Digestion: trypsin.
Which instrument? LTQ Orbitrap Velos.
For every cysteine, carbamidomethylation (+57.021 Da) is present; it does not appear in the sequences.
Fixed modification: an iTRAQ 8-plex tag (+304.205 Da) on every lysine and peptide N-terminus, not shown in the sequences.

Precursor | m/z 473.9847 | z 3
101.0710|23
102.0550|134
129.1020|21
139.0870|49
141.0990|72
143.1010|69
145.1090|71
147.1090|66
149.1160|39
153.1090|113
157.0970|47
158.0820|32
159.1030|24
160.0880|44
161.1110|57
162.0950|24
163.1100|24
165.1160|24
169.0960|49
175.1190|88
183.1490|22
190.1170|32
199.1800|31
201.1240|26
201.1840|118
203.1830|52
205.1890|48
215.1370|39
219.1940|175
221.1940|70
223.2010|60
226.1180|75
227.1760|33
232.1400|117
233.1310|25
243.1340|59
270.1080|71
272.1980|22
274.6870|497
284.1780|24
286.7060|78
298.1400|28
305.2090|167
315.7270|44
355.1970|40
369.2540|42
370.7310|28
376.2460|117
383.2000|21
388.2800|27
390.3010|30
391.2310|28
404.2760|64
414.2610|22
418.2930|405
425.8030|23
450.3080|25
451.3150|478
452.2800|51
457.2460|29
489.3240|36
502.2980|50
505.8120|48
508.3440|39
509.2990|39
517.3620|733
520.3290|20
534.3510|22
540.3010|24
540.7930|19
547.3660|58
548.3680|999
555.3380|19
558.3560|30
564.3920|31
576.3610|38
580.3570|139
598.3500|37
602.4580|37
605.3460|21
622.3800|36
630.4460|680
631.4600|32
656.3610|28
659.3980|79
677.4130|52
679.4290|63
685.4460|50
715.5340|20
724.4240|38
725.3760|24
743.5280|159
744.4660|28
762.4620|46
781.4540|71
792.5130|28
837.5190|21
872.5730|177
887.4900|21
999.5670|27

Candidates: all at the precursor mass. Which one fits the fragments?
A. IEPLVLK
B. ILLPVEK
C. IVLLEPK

(C)
b and y ions matched: 3 for A, 4 for B and 9 for C.

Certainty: 99%
What each peak is:
102.06 imm E
199.18 internal-LL-CO
215.14 internal-LE-CO
227.18 internal-LL
243.13 internal-LE
274.69 y2^2+
305.21 tag ion
390.30 a1
418.29 b1
451.32 y1
517.36 b2
548.37 y2
630.45 b3
659.40 y3-H2O
677.41 y3
715.53 a4
743.53 b4
872.57 b5